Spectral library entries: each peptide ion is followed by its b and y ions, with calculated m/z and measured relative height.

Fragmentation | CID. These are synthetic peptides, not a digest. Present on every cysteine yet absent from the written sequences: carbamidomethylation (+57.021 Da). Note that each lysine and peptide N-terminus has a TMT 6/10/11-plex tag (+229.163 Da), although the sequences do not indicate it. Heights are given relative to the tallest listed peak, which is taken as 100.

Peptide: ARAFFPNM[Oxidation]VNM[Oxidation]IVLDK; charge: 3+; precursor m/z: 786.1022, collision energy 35
376.276|73 "y(1)"
491.303|45 "y(2)"
517.293|9 "b(7)++"
590.810|18 "b(8)++"
604.387|82 "y(3)"
640.345|27 "b(9)++"
675.414|9 "b(4)"
697.366|73 "b(10)++"
703.455|100 "y(4)"
767.912|27 "y(11)++"
770.884|45 "b(11)++"
816.539|36 "y(5)"
822.482|36 "b(5)"
827.426|55 "b(12)++"
876.960|64 "b(13)++"
933.502|27 "b(14)++"
991.016|36 "b(15)++"
1077.618|18 "y(7)"

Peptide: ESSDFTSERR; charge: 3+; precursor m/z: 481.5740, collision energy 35
166.114|11 "y(2)++"
175.119|4 "y(1)"
274.151|1 "y(4)++"
331.220|4 "y(2)"
359.213|2 "b(1)"
398.209|100 "y(6)++"
446.245|1 "b(2)"
455.723|2 "y(7)++"
533.277|1 "b(3)"
542.755|1 "y(9)++"
547.295|2 "y(4)"
634.801|10 "b(9)++"
648.342|46 "y(5)"
795.411|3 "y(6)"
1112.495|4 "b(8)"

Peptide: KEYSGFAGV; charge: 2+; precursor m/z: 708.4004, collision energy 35
483.787|8 "b(4)++"
512.297|21 "b(5)++"
585.832|83 "b(6)++"
587.428|5 "b(1)"
621.350|100 "b(7)++"
649.861|63 "b(8)++"
716.471|3 "b(2)"
879.534|4 "b(3)"
966.566|3 "b(4)"
1023.588|3 "b(5)"
1170.656|3 "b(6)"
1241.693|2 "b(7)"